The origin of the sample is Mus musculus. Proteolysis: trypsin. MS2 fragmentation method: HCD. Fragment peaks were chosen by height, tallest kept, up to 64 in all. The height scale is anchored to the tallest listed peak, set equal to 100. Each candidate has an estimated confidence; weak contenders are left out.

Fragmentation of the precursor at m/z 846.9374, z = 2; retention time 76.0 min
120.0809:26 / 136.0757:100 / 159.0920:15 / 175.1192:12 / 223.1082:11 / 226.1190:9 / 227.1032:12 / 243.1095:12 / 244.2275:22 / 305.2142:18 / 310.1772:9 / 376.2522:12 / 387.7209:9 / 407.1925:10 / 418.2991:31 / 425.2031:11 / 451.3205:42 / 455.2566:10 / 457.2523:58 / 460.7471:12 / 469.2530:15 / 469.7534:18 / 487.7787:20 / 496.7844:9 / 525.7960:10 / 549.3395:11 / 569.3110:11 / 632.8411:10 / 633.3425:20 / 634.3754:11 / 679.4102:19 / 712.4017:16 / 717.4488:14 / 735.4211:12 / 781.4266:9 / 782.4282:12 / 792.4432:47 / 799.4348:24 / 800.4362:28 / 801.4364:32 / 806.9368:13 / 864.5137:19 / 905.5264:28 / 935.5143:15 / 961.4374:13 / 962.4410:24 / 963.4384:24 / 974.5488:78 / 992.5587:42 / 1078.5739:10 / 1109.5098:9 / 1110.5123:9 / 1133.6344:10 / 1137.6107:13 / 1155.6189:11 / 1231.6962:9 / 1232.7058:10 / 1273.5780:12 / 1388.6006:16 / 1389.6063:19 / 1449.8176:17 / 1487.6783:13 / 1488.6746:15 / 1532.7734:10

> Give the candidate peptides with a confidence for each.
(tmtpro)-ITDTGLSYLSTMS
ID confidence: firm, 99%
Next best: none in contention

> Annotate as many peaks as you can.
136.08 imm(Y); 305.21 whole tag; 418.30 b1; 634.38 b3; 735.42 b4; 792.44 b5; 905.53 b6; 974.55 b7-H2O; 992.56 b7; 1137.61 b8-H2O; 1155.62 b8

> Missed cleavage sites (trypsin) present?
No missed cleavages.

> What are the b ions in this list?
b1, b3, b4, b5, b6, b7 and b8.